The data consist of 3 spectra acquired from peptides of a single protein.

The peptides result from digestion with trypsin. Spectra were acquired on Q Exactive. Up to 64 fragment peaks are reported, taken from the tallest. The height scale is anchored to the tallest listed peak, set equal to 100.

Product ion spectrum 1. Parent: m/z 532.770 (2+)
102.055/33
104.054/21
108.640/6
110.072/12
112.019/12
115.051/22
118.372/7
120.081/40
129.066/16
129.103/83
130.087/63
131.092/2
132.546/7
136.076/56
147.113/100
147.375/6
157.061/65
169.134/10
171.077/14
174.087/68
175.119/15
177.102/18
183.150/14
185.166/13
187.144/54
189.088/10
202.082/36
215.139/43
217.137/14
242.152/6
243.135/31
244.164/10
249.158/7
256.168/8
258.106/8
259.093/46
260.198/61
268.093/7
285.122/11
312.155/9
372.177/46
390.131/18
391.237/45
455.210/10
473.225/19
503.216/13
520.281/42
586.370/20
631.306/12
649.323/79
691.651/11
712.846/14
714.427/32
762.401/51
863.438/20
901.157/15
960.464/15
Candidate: NSTLEEMIK [0.99]
Annotated peaks: 147.113 = y1, 129.103 = y1-H2O, 649.323 = y5, 174.087 = a2, 130.087 = y1-NH3, 260.198 = y2, 762.401 = y6, 372.177 = LEE internal, 391.237 = y3, 520.281 = y4, 202.082 = b2, 102.055 = Imm-E, 104.054 = Imm-M, 473.225 = TLEE internal, 390.131 = EEM internal, 503.216 = LEEM internal, 631.306 = y5-H2O, 285.122 = b3-H2O, 131.092 = y1-NH3 isotope

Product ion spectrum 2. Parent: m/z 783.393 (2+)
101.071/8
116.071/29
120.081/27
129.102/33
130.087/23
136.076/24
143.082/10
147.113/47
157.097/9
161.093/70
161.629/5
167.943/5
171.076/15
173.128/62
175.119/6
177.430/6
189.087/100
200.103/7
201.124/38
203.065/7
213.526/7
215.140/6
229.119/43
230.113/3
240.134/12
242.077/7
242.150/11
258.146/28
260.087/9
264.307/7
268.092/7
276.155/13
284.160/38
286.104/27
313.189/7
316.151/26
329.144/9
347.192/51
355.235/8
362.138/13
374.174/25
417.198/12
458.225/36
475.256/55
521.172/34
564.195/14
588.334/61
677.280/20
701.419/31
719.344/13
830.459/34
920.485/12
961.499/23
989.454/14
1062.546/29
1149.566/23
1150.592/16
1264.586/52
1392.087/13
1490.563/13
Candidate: TSIDSTMELLQAEK [0.99]
Annotated peaks: 189.087 = b2, 161.093 = a2, 173.128 = SI-CO internal, 588.334 = y5, 475.256 = y4, 1264.586 = y11, 347.192 = y3, 147.113 = y1, 229.119 = ID internal, 284.160 = b3-H2O, 201.124 = SI internal, 458.225 = y4-NH3, 830.459 = y7, 129.102 = y1-H2O, 701.419 = y6, 1062.546 = y9, 258.146 = y2-H2O, 316.151 = SID internal, 374.174 = MEL internal, 130.087 = y1-NH3, 961.499 = y8, 1149.566 = y10, 171.076 = b2-H2O, 276.155 = y2, 362.138 = TME internal, 417.198 = b4, 242.150 = LQ internal, 329.144 = QAE internal, 101.071 = Imm-Q, 355.235 = LLQ internal, 200.103 = QA internal, 313.189 = LQA internal, 203.065 = DS internal

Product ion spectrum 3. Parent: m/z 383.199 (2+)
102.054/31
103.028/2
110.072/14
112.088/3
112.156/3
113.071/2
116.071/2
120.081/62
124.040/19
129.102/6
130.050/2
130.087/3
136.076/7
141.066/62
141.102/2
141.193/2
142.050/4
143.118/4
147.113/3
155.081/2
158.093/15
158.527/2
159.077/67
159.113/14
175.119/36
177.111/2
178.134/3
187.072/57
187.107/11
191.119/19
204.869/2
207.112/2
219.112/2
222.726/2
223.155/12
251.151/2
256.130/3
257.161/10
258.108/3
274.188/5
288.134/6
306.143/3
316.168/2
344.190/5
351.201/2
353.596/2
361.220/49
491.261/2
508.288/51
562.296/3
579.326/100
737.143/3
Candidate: GEAFSVR [0.99]
Annotated peaks: 579.326 = y5, 159.077 = a2, 120.081 = Imm-F, 187.072 = b2, 508.288 = y4, 361.220 = y3, 175.119 = y1, 102.054 = Imm-E, 191.119 = AF-CO internal, 158.093 = y1-NH3, 159.113 = SV-CO internal, 187.107 = SV internal, 257.161 = y2-NH3, 288.134 = AFS-H2O internal, 344.190 = y3-NH3, 274.188 = y2, 306.143 = AFS internal, 562.296 = y5-NH3, 258.108 = b3, 112.088 = Imm-R-NH3, 491.261 = y4-NH3, 219.112 = AF internal

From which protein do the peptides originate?
Modulator of DNA gyrase (TPE_2007, S6A4J1, Treponema pedis).

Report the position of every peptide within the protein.
GEAFSVR (35-41), TSIDSTMELLQAEK (220-233), NSTLEEMIK (363-371).

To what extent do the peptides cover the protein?
30 out of 471 residues (6%).